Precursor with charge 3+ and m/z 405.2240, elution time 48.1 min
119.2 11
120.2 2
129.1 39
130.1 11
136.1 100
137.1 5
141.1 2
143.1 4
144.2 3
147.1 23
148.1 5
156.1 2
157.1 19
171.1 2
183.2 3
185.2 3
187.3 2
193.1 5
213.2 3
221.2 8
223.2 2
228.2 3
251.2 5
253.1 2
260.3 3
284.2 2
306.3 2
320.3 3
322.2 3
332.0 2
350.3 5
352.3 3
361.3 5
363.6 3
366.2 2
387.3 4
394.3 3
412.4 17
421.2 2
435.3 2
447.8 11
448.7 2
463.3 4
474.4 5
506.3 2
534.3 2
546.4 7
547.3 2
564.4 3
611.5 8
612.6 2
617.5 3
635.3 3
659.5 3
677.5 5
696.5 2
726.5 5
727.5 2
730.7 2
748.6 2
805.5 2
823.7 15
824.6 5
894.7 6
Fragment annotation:
y1	147.1
y2	260.3
y3	361.3
y4	474.4
y5	611.5
y6	726.5
y7	823.7
y7^2	412.4
y8	894.7
y8^2	447.8
b2	221.2
b3	320.3
y1-H2O	129.1
y7-H2O	805.5
a2	193.1
immonium Y	136.1
y5 isotope	612.6
y6 isotope	727.5
y7 isotope	824.6
Likeliest peptide: YGVAPDHLTIK - 99%
Mods: none; Chemical formula: C56H88N14O16; Calculated mass: 1212.6503 Da; Backbone bonds with an ion: 9 of 10; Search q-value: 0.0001; Source protein: Ferredoxin/ferredoxin--NADP reductase, putative (DR_0496, Q9RX19); Protein positions: 80-90; Organism: Deinococcus radiodurans; Precursor neutral mass: 1212.650 Da; Order taken from the database: Y1-G2

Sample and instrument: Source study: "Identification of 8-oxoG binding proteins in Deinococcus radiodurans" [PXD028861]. Species: Deinococcus radiodurans R1 = ATCC 13939 = DSM 20539. Experimental condition: strain: R1 (ATCC 13939); material: whole-cell lysate; genotype: wild type; treatment: 8-oxoG-modified RNA bait; medium: TGY; time: harvested at OD600 0.8; extract: RNA affinity pull-down eluate. For digestion, trypsin was used. Fragment ions were generated by HCD. Fragment m/z values are accurate only to about 0.5.